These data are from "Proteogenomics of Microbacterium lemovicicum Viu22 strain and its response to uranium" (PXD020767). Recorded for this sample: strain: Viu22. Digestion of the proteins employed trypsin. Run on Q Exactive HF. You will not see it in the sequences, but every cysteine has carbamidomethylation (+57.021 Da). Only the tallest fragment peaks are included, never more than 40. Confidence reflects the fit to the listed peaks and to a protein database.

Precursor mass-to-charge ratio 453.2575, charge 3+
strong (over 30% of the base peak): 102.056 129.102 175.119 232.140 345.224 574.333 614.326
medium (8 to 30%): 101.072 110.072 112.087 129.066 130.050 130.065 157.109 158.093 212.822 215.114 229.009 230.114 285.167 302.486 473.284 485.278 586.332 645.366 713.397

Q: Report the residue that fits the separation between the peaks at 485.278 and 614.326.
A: The distance between the peaks is 129.048, which fits the residue mass of glutamate (E), 129.043.

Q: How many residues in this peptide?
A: A total of 12 residues.

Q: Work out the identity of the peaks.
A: 101.072 = immonium Q | 102.056 = immonium E | 112.087 = immonium R-17 | 157.109 = y1-18 | 158.093 = y1-17 | 175.119 = y1 | 215.114 = y2-17 | 230.114 = internal-TQ | 232.140 = y2 | 285.167 = b2 | 345.224 = y3 | 473.284 = y4 | 485.278 = b4 | 574.333 = y5 | 586.332 = a5 | 614.326 = b5 | 645.366 = y6 | 713.397 = b6

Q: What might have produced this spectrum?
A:
* RQVTEVATQIGR 99%

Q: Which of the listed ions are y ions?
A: y1, y2, y3, y4, y5 and y6.

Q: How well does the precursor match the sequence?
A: Theoretical m/z = 453.2564, thus error = +2.4 ppm.

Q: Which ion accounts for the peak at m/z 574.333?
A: The ion y5 accounts for m/z 574.333: the last 5 residues (TQIGR), charge 1+.